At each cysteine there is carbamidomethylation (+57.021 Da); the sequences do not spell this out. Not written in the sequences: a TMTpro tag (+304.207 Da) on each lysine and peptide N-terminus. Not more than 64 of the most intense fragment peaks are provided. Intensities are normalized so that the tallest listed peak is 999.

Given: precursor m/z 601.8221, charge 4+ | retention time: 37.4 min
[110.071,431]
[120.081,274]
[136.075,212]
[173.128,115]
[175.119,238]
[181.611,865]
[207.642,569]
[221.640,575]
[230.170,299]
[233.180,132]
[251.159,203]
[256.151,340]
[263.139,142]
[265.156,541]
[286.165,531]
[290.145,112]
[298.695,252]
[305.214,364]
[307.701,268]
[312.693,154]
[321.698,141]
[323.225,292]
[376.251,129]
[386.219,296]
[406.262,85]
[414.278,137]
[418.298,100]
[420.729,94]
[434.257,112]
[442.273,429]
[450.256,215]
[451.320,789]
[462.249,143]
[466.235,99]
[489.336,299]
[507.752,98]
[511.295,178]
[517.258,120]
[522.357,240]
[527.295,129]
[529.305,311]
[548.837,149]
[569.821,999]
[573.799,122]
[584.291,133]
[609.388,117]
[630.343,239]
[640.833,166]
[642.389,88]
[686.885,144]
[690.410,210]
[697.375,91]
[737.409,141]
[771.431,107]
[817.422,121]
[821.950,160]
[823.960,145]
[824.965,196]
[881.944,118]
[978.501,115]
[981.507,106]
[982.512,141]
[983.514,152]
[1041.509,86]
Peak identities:
immonium H 110.071
b1²⁺ 221.640
b2-H2O²⁺ 256.151
b2²⁺ 265.156
intact tag 305.214
b3-H2O²⁺ 312.693
b3²⁺ 321.698
b4²⁺ 386.219
a1 414.278
b1 442.273
y1 451.320
b5²⁺ 466.235
b6-H2O²⁺ 507.752
b2-H2O 511.295
y7²⁺ 517.258
y2 522.357
b2 529.305
y8²⁺ 573.799
y3 609.388
y9²⁺ 630.343
b3 642.389
y10²⁺ 686.885
y11²⁺ 737.409
b4 771.431
y12²⁺ 817.422
y13²⁺ 881.944
Peptide: HSLECTLILTEGDSAK with a sodium ion in place of a proton (+21.982 Da) (unlocalised) - 90%
From protein: DNA topoisomerase 2-beta (TOP2B, Q02880)
Protein positions: 472-487
Species: Homo sapiens

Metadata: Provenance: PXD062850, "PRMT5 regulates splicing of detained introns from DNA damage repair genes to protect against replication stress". The biological source of the sample is Homo sapiens. Experimental condition: material: Merkel cell carcinoma cells. Cleaved with trypsin. Peptides were fragmented with HCD and the spectra were recorded on Orbitrap Eclipse.